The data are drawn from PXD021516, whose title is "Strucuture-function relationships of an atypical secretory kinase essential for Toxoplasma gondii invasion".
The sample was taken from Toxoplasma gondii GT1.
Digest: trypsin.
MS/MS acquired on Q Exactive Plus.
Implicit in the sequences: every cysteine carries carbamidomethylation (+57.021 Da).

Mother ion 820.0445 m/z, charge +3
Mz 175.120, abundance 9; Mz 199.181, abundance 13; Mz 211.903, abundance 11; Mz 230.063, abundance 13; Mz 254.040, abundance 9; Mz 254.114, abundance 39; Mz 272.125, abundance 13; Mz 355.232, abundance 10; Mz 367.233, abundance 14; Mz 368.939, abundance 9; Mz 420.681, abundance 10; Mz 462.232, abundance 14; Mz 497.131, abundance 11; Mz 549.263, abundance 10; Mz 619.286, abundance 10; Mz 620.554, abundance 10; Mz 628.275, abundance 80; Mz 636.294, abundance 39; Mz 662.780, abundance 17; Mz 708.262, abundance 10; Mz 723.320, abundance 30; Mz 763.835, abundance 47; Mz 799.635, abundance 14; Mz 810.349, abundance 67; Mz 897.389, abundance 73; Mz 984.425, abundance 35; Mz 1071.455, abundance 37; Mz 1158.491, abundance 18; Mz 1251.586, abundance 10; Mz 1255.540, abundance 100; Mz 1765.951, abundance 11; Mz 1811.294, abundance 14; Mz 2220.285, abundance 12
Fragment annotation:
| m/z | ion |
|---|---|
| 175.120 | y1 |
| 462.232 | y4 |
| 549.263 | y5 |
| 636.294 | y6 |
| 723.320 | y7 |
| 810.349 | y8 |
| 897.389 | y9 |
| 984.425 | y10 |
| 1071.455 | y11 |
| 1158.491 | y12 |
| 1255.540 | y13 |
| 628.275 | y13^2 |
| 763.835 | y16^2 |
| 355.232 | b3 |
| 662.780 | y14-H2O^2 |
| 199.181 | a2 |
| 254.114 | int(SSP-H2O) |
| 272.125 | int(SSP) |
Assignment: LLQSASSASSPSSPSSSSSSSSGTER (99%)
Elemental formula: C95H160N30O46; Theoretical neutral mass: 2457.1103 Da; Protein match: Regulator of chromosome condensation (RCC1) repeat-containing protein (TGGT1_310290, S7US89); Organism: Toxoplasma gondii; Neutral mass: 2457.112 Da; Residues whose order the peaks leave open: L1-Q3, S4-S10, P11-S13, G23-E25